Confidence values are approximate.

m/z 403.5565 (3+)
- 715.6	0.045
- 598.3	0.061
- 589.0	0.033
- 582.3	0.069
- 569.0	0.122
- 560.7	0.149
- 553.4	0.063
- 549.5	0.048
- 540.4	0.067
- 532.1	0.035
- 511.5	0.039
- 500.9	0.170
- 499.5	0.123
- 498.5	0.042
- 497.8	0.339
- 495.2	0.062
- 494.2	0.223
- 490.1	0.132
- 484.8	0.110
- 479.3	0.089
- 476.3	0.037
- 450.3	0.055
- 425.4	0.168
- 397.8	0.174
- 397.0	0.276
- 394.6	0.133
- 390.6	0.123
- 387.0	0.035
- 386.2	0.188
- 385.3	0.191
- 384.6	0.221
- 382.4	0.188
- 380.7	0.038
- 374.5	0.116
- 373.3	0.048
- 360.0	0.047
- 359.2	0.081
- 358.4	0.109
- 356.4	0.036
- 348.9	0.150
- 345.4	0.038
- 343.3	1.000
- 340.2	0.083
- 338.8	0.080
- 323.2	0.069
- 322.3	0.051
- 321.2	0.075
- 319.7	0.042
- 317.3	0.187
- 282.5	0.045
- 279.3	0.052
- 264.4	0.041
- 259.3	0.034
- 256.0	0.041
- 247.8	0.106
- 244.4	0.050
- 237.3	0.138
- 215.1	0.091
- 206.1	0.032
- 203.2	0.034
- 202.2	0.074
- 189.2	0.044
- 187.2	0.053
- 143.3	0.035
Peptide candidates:
* TLKVSADPSYK (98%)
PTMs: none
Elemental formula: C54H89N13O18
Precursor error: +2.3 ppm
Share of listed intensity explained: 33%
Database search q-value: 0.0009
Precursor neutral mass: 1207.648 Da
Order not fixed by the main ion series: T1-L2, S5-D7, P8-S9, Y10-K11
Ions assigned:
- 715.6	0.045 (unassigned)
- 598.3	0.061 (unassigned)
- 589.0	0.033 (unassigned)
- 582.3	0.069 (unassigned)
- 569.0	0.122 (unassigned)
- 560.7	0.149 (unassigned)
- 553.4	0.063 (unassigned)
- 549.5	0.048 (unassigned)
- 540.4	0.067 (unassigned)
- 532.1	0.035 (unassigned)
- 511.5	0.039 (unassigned)
- 500.9	0.170 (unassigned)
- 499.5	0.123 (unassigned)
- 498.5	0.042 (unassigned)
- 497.8	0.339 (y9++)
- 495.2	0.062 (y4 isotope)
- 494.2	0.223 (y4)
- 490.1	0.132 (unassigned)
- 484.8	0.110 (unassigned)
- 479.3	0.089 (unassigned)
- 476.3	0.037 (unassigned)
- 450.3	0.055 (b9++)
- 425.4	0.168 (unassigned)
- 397.8	0.174 (unassigned)
- 397.0	0.276 (unassigned)
- 394.6	0.133 (unassigned)
- 390.6	0.123 (unassigned)
- 387.0	0.035 (unassigned)
- 386.2	0.188 (unassigned)
- 385.3	0.191 (unassigned)
- 384.6	0.221 (y7++)
- 382.4	0.188 (unassigned)
- 380.7	0.038 (unassigned)
- 374.5	0.116 (unassigned)
- 373.3	0.048 (unassigned)
- 360.0	0.047 (unassigned)
- 359.2	0.081 (unassigned)
- 358.4	0.109 (b7++)
- 356.4	0.036 (unassigned)
- 348.9	0.150 (unassigned)
- 345.4	0.038 (unassigned)
- 343.3	1.000 (b3)
- 340.2	0.083 (unassigned)
- 338.8	0.080 (unassigned)
- 323.2	0.069 (unassigned)
- 322.3	0.051 (unassigned)
- 321.2	0.075 (unassigned)
- 319.7	0.042 (unassigned)
- 317.3	0.187 (unassigned)
- 282.5	0.045 (unassigned)
- 279.3	0.052 (unassigned)
- 264.4	0.041 (unassigned)
- 259.3	0.034 (unassigned)
- 256.0	0.041 (unassigned)
- 247.8	0.106 (y4++)
- 244.4	0.050 (unassigned)
- 237.3	0.138 (unassigned)
- 215.1	0.091 (b2)
- 206.1	0.032 (unassigned)
- 203.2	0.034 (unassigned)
- 202.2	0.074 (unassigned)
- 189.2	0.044 (unassigned)
- 187.2	0.053 (a2)
- 143.3	0.035 (unassigned)

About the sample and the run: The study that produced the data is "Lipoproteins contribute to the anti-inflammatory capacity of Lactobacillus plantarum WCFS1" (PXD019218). Organism: Lactiplantibacillus plantarum WCFS1. Recorded for this sample: strain: WCFS1; material: culture supernatant proteins; medium: chemically defined medium; extract: TCA precipitation, SDS-PAGE gel slices; genotype: lgt deletion mutant; fraction: gel slice 5. Protein digestion was performed with trypsin. Acquired on LTQ Orbitrap with CID. Low-resolution MS/MS; allow 0.5 m/z on fragment masses.